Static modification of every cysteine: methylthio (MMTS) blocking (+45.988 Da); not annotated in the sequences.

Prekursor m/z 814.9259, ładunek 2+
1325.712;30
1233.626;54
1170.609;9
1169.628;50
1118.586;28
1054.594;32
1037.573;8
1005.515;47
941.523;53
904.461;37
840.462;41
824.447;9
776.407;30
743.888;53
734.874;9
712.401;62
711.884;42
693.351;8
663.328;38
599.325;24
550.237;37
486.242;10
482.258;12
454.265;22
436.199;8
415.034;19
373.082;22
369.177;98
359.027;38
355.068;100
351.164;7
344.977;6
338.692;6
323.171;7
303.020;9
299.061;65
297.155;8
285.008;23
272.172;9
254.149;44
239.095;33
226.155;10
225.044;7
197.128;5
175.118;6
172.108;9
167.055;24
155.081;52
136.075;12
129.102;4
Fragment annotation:
- 175.118: y1
- 254.149: int PGV
- 297.155: b4
- 369.177: int PGVD
- 436.199: y3
- 482.258: int PGVDL
- 486.242: y4-64
- 550.237: y4
- 599.325: y5-64
- 663.328: y5
- 711.884: y13-64(2+)
- 734.874: y13-18(2+)
- 743.888: y13(2+)
- 776.407: y6
- 840.462: y7-64
- 904.461: y7
- 1005.515: y8
- 1054.594: y9-64
- 1118.586: y9
- 1169.628: y10-64
- 1233.626: y10
- 1325.712: y12-64
ID: AAPGVDLTQLLNNM(ox)R (prob. 0.99)
Theoretical neutral mass: 1627.8352 Da; Intensity explained: 54%; Backbone bonds with an ion: 11 of 14; Source protein: Keratin, type I cytoskeletal 10 (KRT10, P13645); Protein positions: 308-322; Species: Homo sapiens

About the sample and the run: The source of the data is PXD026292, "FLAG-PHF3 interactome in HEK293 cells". organism=Homo sapiens. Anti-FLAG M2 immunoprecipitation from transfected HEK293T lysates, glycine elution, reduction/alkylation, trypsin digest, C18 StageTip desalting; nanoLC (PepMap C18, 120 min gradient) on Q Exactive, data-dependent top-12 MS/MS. Sample conditions: strain: HEK293T; material: cells (anti-FLAG immunoprecipitate); treatment: empty vector control; time: 48 h after transfection; extract: glycine eluate, trypsin digest. Proteins were subjected to digestion with trypsin. The measurements used Q Exactive as the mass spectrometer and HCD for fragmentation.